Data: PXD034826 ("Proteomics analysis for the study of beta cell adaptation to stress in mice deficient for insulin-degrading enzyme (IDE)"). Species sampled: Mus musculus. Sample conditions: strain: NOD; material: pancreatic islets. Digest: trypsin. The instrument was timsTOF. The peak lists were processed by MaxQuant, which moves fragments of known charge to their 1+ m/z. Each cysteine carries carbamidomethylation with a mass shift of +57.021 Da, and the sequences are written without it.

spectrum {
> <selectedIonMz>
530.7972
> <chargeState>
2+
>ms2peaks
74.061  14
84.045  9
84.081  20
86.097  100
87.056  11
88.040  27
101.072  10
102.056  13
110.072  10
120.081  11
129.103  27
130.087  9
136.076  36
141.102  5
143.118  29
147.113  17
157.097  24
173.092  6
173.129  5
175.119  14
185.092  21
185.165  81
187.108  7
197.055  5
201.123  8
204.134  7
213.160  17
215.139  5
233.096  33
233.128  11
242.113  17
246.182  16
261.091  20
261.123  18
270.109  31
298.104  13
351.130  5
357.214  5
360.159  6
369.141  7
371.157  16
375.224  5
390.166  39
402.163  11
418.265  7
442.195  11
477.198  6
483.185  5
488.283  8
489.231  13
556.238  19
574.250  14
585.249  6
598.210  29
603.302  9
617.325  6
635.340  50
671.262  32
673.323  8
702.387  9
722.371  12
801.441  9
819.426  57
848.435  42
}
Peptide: LVSDVQ[Deamidated]TAVK
Match confidence: 0.55
Precursor neutral mass: 1059.580 Da
Explained peaks: Imm-T at 74.061; Imm-K-NH3 at 84.081; Imm-L/I at 86.097; Imm-D at 88.040; y1-H2O at 129.103; y1-NH3 at 130.087; y1 at 147.113; a2 at 185.165; b2 at 213.160; y2 at 246.182; y4 at 418.265; y8 at 848.435